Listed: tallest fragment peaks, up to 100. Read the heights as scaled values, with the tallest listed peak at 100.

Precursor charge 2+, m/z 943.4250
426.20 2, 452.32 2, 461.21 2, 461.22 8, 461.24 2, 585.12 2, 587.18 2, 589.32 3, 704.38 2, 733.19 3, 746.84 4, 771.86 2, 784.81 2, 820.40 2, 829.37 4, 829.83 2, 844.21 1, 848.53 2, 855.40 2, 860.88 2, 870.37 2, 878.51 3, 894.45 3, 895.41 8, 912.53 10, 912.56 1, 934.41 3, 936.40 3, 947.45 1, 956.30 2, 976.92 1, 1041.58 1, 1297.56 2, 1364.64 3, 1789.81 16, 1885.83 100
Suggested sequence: IDDY[Phospho]EEEPILKPGC[Carbamidomethyl]K
Probability: 0.99
Modified residues: phosphorylation on Y4 and carbamidomethylation on C14
Chemical formula: C79H125N18O31PS
Monoisotopic mass: 1884.8216 Da
Precursor error: +7.3 ppm
Matched intensity: 19%
Backbone bonds with an ion: 8 of 14
Protein match: Ubiquitin carboxyl-terminal hydrolase 34 (USP34, Q70CQ2)
Location: 1718-1732
Observed mass: 1884.835 Da
Order not fixed by the main ion series: I1-D2, P8-L10, P12-C14
Matched peaks: 461.22 is y4, 587.18 is b4, 589.32 is y5, 771.86 is y12++, 829.37 is y13++, 870.37 is b14++, 894.45 is parent-H3PO4++, 912.53 is y8, 934.41 is parent-H2O++, 956.30 is b7-H2O, 1041.58 is y9

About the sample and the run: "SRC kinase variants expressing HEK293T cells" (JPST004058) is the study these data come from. Taxon: Homo sapiens. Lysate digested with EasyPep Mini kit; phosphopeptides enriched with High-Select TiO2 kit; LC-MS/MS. Experimental condition: strain: HEK293T; material: cell lysate; extract: TiO2 phosphopeptide enrichment. Peptides were produced with trypsin as the protease.